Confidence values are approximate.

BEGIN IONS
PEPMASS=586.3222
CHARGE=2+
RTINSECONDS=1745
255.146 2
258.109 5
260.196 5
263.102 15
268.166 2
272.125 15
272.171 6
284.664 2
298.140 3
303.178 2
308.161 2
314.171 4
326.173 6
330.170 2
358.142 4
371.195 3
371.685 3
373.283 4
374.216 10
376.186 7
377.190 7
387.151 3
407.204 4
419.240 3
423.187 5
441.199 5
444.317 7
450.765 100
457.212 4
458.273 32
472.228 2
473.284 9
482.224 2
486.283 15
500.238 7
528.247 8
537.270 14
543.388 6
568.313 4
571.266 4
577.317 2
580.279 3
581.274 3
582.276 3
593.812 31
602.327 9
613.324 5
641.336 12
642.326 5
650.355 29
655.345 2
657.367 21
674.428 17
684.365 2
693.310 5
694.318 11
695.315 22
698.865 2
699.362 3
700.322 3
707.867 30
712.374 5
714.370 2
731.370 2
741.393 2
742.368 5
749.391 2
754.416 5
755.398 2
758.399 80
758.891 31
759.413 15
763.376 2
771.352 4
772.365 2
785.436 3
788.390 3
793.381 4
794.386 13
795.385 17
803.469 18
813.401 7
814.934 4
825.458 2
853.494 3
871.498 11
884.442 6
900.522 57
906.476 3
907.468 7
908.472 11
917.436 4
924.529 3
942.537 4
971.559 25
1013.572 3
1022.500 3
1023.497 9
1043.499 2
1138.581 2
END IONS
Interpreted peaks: 260.196 [y2], 272.125 [b3], 298.140 [int EAP], 358.142 [int PEM], 373.283 [y3], 444.317 [y4], 450.765 [y8²⁺], 457.212 [int PEMV], 486.283 [y9²⁺], 528.247 [int PEMVA], 543.388 [y5], 577.317 [p-H2O²⁺], 641.336 [int PEMVAL], 674.428 [y6], 803.469 [y7], 900.522 [y8], 971.559 [y9]
Plausible peptides:
#1 AEAPEMVALLK [high]
Elemental formula: C52H90N12O16S
Backbone bonds with an ion: 8 of 10
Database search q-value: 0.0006
Precursor neutral mass: 1170.630 Da
Order not shown by the fragments: A1-E2, L10-K11
Probably co-isolated: IEAGEIEAALTAQPSVR/3 at m/z 585.65, with 314.171 [b3], 371.195 [b4], 458.273 [y4], 500.238 [b5], 657.367 [y6], 813.401 [b8], 871.498 [y8], 942.537 [y9], 1013.572 [y10]

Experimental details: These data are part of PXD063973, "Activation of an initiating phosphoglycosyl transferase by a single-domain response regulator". The sample comes from Myxococcus xanthus DK 1622. Sample details: strain: DK1622 background; material: cells. Digested with trypsin. MS2 spectra: HCD, acquired on Orbitrap Exploris 480.